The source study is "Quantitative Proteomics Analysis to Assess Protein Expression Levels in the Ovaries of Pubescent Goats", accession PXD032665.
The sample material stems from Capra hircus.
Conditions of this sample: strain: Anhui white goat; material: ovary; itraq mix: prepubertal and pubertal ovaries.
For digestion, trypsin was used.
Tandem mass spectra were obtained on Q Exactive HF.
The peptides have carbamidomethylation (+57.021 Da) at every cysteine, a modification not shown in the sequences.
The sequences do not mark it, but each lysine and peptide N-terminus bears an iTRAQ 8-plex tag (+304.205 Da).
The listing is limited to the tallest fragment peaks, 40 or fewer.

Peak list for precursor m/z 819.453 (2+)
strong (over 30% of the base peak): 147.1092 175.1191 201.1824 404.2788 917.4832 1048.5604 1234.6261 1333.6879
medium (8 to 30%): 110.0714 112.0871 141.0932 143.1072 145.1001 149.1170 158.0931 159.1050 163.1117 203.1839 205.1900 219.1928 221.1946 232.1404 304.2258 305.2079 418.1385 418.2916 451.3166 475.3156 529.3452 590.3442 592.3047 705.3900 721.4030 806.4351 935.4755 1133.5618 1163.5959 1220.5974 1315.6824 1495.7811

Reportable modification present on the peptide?
No.

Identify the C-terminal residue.
R, arginine.

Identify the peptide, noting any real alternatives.
VADLETISTATGR [99%]

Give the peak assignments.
{"1234.6261": "y12", "175.1191": "y1", "1048.5604": "y10", "404.2788": "b1", "590.3442": "b3", "806.4351": "y8", "1163.5959": "y11", "935.4755": "y9", "158.0931": "y1-NH3", "592.3047": "y6", "705.3900": "y7", "475.3156": "b2", "112.0871": "imm(R-NH3)", "232.1404": "y2"}

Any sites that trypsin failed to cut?
Zero missed sites.

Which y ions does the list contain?
y1, y2, y6, y7, y8, y9, y10, y11 and y12.